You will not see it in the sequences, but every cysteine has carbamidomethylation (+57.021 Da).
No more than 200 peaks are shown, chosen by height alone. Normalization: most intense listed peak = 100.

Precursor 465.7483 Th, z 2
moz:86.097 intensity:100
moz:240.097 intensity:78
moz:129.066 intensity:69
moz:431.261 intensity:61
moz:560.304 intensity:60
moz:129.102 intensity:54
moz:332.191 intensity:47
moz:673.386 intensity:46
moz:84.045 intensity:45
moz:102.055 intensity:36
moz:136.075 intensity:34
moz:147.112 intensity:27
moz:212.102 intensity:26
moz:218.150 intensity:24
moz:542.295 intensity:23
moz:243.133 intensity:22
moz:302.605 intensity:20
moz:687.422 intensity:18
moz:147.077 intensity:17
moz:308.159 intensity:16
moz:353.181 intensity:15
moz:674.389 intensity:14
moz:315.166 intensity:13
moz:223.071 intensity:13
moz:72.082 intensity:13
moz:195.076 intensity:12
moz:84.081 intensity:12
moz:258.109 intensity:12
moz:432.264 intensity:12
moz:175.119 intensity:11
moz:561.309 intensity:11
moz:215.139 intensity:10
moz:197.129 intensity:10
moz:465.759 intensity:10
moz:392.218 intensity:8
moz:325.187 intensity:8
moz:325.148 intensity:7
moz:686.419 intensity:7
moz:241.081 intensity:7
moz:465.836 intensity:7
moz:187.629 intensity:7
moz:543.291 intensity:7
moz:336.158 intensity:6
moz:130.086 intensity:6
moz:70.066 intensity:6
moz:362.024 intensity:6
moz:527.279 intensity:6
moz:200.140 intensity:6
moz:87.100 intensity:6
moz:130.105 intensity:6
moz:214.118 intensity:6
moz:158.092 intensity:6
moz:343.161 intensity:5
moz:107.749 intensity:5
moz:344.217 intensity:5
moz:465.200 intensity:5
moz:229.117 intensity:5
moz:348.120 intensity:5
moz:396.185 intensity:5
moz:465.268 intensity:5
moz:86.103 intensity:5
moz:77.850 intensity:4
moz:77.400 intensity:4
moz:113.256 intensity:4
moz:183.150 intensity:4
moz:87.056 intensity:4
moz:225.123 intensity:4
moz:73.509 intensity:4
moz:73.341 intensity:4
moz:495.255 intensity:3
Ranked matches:
1. EQLEVNAK (prob. 99%)
Modified residues: none | Molecular formula: C39H67N11O15 | Monoisotopic mass: 929.4818 Da | Matched intensity: 68% | Bonds covered: 6 of 7 | Organism: Aspergillus brasiliensis | Residues whose order the peaks leave open: E1-Q2
Assigned peaks:
- imm. L/I, 86.097
- b2-H2O, 240.097
- y4, 431.261
- y5, 560.304
- y1-H2O, 129.102
- y3, 332.191
- y6, 673.386
- imm. E-H2O, 84.045
- a1, 102.055
- y1, 147.112
- y2, 218.150
- y5-H2O, 542.295
- internal LE, 243.133
- b3-H2O, 353.181
- y6+i, 674.389
- y3-NH3, 315.166
- imm. V, 72.082
- imm. K-NH3, 84.081
- b2, 258.109
- y4+i, 432.264
- y5+i, 561.309
- internal LE-CO, 215.139
- y7-H2O(2+), 392.218
- internal EVN-H2O, 325.148
- b2-NH3, 241.081
- y1-NH3, 130.086
- y2-H2O, 200.140
- imm. L/I+i, 87.100
- y1-H2O+i, 130.105
- internal VN, 214.118
- internal EVN, 343.161
- internal EV, 229.117
- imm. N, 87.056
- internal LE-H2O, 225.123

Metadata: organism=Aspergillus brasiliensis CBS 101740. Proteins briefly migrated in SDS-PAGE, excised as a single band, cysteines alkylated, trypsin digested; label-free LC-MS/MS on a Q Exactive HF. Sample details: strain: CBS 101740; material: conidia; treatment: untreated control; dose: 0 J/cm2. The peptides result from digestion with trypsin. Instrument = Q Exactive HF.